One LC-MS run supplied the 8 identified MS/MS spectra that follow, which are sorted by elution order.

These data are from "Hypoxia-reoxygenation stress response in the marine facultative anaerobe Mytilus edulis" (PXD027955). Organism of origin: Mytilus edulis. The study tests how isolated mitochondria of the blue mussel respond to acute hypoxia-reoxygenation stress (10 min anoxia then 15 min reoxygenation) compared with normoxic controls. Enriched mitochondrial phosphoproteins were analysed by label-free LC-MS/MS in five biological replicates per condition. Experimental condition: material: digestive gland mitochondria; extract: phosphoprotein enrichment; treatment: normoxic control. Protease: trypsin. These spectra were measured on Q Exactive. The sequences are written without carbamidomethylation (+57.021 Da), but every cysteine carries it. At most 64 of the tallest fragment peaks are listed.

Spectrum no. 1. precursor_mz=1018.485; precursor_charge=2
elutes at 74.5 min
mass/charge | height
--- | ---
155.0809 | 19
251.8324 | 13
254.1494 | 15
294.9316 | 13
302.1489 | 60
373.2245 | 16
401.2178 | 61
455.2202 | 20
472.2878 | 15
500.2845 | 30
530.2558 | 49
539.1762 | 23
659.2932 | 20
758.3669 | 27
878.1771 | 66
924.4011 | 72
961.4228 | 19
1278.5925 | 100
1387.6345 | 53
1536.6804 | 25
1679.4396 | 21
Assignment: VPGFVEEPEKPEDQHGEL
Certainty: strong
Explained peaks:
155.0809,int(PG)
254.1494,b3
302.1489,int(PGF)
373.2245,a4
401.2178,b4
455.2202,y4
472.2878,a5
500.2845,b5
530.2558,int(PGFVE)
758.3669,b7
924.4011,y8
1278.5925,y11
1536.6804,y13

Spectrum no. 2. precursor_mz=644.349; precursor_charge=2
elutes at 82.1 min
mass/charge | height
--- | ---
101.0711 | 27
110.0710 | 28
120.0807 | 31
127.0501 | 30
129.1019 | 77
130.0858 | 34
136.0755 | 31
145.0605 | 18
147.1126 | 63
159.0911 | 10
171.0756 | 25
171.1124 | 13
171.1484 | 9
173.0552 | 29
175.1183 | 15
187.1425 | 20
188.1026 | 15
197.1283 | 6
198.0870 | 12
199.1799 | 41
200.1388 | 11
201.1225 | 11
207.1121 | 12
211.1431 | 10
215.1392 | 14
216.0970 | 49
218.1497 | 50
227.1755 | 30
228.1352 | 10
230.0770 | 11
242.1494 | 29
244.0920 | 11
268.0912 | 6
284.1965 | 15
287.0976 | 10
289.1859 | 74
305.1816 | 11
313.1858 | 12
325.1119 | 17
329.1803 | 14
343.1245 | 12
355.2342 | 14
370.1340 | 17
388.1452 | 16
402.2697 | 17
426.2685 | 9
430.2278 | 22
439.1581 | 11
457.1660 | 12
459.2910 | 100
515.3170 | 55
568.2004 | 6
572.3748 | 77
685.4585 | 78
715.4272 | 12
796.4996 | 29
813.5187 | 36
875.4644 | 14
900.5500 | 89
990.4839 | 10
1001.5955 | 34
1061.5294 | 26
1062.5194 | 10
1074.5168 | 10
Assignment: GDNTSQLLGLAAK
Certainty: very strong
Explained peaks:
101.0711,imm(Q)
129.1019,y1-H2O
130.0858,y1-NH3
145.0605,a2
147.1126,y1
171.1124,int(LG)
173.0552,b2
188.1026,int(NT-CO)
198.0870,int(NT-H2O)
199.1799,int(LL-CO)
200.1388,y2-H2O
201.1225,y2-NH3
216.0970,int(NT)
218.1497,y2
227.1755,int(LL)
230.0770,int(DN)
242.1494,int(QL)
284.1965,int(LLG)
287.0976,b3
289.1859,y3
313.1858,int(GLAA)
329.1803,int(SQL)
355.2342,int(QLL)
370.1340,b4-H2O
388.1452,b4
402.2697,y4
430.2278,int(TSQL)
457.1660,b5-H2O
459.2910,y5
572.3748,y6
685.4585,y7
813.5187,y8
900.5500,y9
1001.5955,y10

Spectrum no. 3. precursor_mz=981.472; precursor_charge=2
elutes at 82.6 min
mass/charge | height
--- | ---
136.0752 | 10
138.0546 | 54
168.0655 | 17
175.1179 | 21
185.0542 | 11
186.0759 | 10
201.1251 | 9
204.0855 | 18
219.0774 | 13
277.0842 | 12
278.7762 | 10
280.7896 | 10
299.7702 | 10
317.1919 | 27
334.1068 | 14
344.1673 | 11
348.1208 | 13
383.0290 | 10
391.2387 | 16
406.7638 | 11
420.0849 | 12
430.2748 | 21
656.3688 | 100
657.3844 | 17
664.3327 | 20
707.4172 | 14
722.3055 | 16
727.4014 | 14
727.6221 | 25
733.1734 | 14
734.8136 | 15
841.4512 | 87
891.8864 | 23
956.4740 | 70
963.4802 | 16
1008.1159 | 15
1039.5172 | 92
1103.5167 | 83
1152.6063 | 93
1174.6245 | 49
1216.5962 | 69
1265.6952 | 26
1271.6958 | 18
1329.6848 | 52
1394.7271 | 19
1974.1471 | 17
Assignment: VAM[Oxidation]EGELLM[Oxidation]DNAPEIAAR
Certainty: very strong
Explained peaks:
175.1179,y1
219.0774,int(AM[Oxidation])
277.0842,int(M[Oxidation]E)
317.1919,y3
334.1068,int(M[Oxidation]EG)
348.1208,int(AM[Oxidation]E)
430.2748,y4
656.3688,y6
727.4014,y7
841.4512,y8
956.4740,y9
1039.5172,y10-CH4SO
1103.5167,y10
1216.5962,y11
1329.6848,y12
1394.7271,y13-CH4SO

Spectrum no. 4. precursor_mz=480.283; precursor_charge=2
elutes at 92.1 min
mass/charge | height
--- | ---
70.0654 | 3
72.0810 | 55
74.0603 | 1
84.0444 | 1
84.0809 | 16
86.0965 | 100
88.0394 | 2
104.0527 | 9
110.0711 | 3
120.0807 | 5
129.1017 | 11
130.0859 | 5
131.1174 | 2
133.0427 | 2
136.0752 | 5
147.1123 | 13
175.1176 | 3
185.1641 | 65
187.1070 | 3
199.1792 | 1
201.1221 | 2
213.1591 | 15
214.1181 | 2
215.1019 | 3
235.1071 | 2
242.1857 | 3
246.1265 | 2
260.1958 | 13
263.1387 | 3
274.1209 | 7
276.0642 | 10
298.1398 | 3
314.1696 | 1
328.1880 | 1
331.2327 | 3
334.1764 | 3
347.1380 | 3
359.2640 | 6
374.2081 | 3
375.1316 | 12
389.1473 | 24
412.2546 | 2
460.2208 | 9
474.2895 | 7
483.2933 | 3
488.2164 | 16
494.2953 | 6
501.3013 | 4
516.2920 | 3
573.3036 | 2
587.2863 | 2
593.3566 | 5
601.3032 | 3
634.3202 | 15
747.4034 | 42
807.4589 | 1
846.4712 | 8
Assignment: LVLCDVLK
Certainty: very strong
Explained peaks:
72.0810,imm(V)
84.0809,imm(K-NH3)
86.0965,imm(L/I)
88.0394,imm(D)
129.1017,y1-H2O
130.0859,y1-NH3
133.0427,imm(C(cam))
147.1123,y1
185.1641,a2
187.1070,int(DV-CO)
213.1591,b2
215.1019,int(DV)
242.1857,y2-H2O
246.1265,int(LC-CO)
260.1958,y2
274.1209,int(LC)
276.0642,int(CD)
328.1880,int(DVL)
359.2640,y3
374.2081,y6(2+)
375.1316,int(CDV)
389.1473,int(LCD)
474.2895,y4
488.2164,int(VLCD)
573.3036,a5
601.3032,b5
634.3202,y5
747.4034,y6
846.4712,y7
Probably mixed in: KTVTAMDVVYALK/3 at m/z 480.27, with y3 331.2327, y4 494.2953, b5 501.3013, y7 807.4589

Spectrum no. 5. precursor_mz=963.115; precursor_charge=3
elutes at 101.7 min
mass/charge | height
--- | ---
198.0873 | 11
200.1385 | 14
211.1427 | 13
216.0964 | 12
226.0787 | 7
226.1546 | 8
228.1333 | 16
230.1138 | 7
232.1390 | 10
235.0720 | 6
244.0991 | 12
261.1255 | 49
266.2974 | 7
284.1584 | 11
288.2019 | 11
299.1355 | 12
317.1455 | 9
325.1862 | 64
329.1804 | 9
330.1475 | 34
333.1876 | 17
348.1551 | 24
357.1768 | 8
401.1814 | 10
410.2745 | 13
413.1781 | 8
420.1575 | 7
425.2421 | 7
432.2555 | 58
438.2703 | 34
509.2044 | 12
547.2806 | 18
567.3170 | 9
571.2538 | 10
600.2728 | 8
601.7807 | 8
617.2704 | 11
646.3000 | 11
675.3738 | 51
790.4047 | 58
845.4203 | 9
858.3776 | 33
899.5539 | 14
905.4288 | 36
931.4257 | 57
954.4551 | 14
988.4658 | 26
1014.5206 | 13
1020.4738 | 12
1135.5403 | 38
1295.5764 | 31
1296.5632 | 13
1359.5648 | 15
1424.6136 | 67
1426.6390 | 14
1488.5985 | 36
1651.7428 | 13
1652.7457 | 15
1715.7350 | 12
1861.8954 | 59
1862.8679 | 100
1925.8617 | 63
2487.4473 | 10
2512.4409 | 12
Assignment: LM[Oxidation]SANTQSIPINIECFM[Oxidation]DDKDVTGR
Certainty: very strong
Explained peaks:
232.1390,y2
261.1255,b2
284.1584,b3-CH4SO
299.1355,int(TQS-H2O)
317.1455,int(TQS)
325.1862,int(PIN)
329.1804,int(QSI)
330.1475,b3-H2O
333.1876,y3
348.1551,b3
357.1768,int(NIE)
401.1814,b4-H2O
432.2555,y4
438.2703,int(IPIN)
547.2806,y5
600.2728,y10(2+)
675.3738,y6
790.4047,y7
858.3776,y14(2+)
905.4288,y8
988.4658,y9-CH4SO
1135.5403,y10-CH4SO
1359.5648,y11
1424.6136,y12-CH4SO
1488.5985,y12
1715.7350,y14
1925.8617,y16

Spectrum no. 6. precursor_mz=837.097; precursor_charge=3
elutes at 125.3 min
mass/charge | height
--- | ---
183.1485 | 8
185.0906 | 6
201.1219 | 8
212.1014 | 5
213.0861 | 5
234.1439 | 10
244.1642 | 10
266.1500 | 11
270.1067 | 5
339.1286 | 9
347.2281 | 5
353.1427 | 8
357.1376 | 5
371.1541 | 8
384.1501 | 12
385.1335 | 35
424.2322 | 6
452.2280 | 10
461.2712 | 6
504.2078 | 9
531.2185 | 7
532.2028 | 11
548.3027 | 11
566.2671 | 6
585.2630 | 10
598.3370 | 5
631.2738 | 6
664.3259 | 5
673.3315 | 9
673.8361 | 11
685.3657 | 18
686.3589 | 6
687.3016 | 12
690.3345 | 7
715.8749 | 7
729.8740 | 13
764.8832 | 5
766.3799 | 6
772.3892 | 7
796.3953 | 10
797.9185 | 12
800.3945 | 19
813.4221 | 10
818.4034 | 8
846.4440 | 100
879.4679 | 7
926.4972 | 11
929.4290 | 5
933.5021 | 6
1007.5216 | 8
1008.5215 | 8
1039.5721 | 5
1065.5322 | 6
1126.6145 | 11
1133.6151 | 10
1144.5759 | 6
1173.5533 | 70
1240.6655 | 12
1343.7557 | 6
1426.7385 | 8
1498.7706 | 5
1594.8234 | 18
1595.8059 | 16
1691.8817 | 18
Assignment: QTGDFVGLPPAWNSLLQHSNISK
Certainty: very strong
Explained peaks:
201.1219,int(SL)
212.1014,b2-H2O
213.0861,b2-NH3
234.1439,y2
266.1500,int(PPA)
270.1067,b3-NH3
347.2281,y3
384.1501,b4-H2O
385.1335,b4-NH3
452.2280,int(PPAW)
461.2712,y4
531.2185,b5-H2O
532.2028,b5-NH3
548.3027,y5
566.2671,int(PPAWN)
631.2738,b6-NH3
685.3657,y6
687.3016,b7-H2O
796.3953,y7-NH3
797.9185,y14(2+)
800.3945,b8-H2O
813.4221,y7
818.4034,b8
846.4440,y15(2+)
926.4972,y8
1065.5322,b11-H2O
1126.6145,y10
1240.6655,y11
1426.7385,y12
1594.8234,y14
1691.8817,y15

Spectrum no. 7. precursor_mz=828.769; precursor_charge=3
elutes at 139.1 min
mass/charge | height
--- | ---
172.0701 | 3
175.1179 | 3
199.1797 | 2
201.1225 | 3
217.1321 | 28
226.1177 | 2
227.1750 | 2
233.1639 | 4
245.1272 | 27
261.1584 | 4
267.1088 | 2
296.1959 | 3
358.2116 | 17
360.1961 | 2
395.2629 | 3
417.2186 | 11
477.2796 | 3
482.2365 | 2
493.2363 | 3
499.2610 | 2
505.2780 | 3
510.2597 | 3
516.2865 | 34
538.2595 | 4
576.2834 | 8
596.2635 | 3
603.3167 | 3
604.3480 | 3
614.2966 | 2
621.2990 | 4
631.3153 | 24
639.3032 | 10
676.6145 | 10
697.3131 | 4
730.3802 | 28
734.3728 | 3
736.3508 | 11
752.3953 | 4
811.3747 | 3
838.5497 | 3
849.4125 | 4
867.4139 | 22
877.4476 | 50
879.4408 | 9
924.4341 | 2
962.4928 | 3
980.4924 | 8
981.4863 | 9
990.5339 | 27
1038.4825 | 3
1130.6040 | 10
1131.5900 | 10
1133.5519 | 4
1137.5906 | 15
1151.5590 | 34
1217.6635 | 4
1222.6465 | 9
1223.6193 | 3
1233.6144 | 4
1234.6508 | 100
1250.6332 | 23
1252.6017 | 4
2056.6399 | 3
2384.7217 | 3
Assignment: GITEHTIDINGVPFLFVDVGGQR
Certainty: very strong
Explained peaks:
172.0701,int(NG)
175.1179,y1
217.1321,int(PF-CO)
233.1639,int(FL-CO)
245.1272,int(PF)
261.1584,int(FL)
267.1088,int(EH)
358.2116,int(PFL)
360.1961,y3
417.2186,y4
499.2610,y5-NH3
505.2780,int(PFLF)
516.2865,y5
538.2595,b5
576.2834,b11(2+)
604.3480,int(PFLFV)
621.2990,b6-H2O
631.3153,y6
639.3032,b6
730.3802,y7
734.3728,b7-H2O
752.3953,b7
849.4125,b8-H2O
867.4139,b8
877.4476,y8
962.4928,b9-H2O
980.4924,b9
990.5339,y9
1133.5519,b11-H2O
1137.5906,y10
1151.5590,b11
1233.6144,b12-NH3
1234.6508,y11
1250.6332,b12

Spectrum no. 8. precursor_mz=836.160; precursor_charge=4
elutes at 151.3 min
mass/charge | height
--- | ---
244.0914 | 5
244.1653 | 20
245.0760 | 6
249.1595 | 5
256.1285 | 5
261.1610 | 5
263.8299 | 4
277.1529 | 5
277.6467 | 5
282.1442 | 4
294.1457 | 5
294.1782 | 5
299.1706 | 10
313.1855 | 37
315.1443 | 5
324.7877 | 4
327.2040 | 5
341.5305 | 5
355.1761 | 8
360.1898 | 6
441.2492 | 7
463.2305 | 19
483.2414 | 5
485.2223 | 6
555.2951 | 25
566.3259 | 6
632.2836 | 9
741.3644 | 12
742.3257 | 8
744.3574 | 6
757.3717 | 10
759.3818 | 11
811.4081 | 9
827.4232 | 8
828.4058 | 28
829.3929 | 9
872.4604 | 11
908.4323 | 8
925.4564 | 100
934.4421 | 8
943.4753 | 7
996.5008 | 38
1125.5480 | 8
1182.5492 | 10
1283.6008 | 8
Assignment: VNVIESDVSPAWQYLIDETGEAPSWNFFK
Certainty: strong
Explained peaks:
245.0760,int(DE)
256.1285,int(SPA)
277.1529,y2-NH3
294.1782,y2
313.1855,b3
315.1443,int(WQ)
327.2040,int(NVI)
355.1761,int(PAW)
441.2492,y3
463.2305,y7(2+)
555.2951,y4
632.2836,int(PSWNF)
741.3644,y5
757.3717,b7
759.3818,int(PAWQYL)
828.4058,y6
908.4323,y7-NH3
925.4564,y7
943.4753,b9
996.5008,y8
1125.5480,y9
1182.5492,y10
1283.6008,y11